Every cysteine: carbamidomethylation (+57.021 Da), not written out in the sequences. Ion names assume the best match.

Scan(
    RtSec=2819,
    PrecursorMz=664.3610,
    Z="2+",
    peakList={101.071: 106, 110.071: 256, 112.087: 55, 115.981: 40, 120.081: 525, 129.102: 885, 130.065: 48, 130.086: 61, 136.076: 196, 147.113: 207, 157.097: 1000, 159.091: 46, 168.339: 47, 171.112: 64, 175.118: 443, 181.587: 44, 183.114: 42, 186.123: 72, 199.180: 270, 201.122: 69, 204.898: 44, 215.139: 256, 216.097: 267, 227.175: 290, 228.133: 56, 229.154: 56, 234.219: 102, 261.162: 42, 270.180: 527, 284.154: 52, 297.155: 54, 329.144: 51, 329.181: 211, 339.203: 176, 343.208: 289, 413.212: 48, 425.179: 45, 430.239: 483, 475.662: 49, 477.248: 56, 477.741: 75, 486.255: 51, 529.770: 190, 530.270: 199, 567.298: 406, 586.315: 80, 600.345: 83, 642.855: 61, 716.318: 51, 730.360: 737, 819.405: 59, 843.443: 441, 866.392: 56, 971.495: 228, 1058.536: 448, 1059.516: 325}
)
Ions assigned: Q immonium 101.071; H immonium 110.071; R-NH3 immonium 112.087; a1 129.102; Y immonium 136.076; b1 157.097; y1 175.118; internal LS-H2O 183.114; internal LS 201.122; internal SQ 216.097; b2 270.180; y5++ 284.154; internal LSQ 329.181; b3-H2O 339.203; y3 343.208; y4-NH3 413.212; y4 430.239; y8-H2O++ 477.248; y8-NH3++ 477.741; y8++ 486.255; y9++ 529.770; y9++ isotope 530.270; y5 567.298; y10++ 586.315; y6 730.360; y7 843.443; y8 971.495; y9 1058.536
Match: [+43.0058]-LLSQLYHSPAR
Certainty: very high, 99%
Next best: nothing close
Monoisotopic mass: 1326.7044 Da
Error: +2.3 ppm
Cleavages seen: 9 of 10
Protein's organism: Homo sapiens
Stretches of unproven order: P9-A10

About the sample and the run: The sample was obtained from Homo sapiens. Conditions of this sample: material: lung tissue; clinical group: lung squamous cell carcinoma tumor; method: label-free LC-MS/MS, Q Exactive, basic reversed-phase fractionation; fraction: bRPLC fraction 11. The data were collected using HCD fragmentation.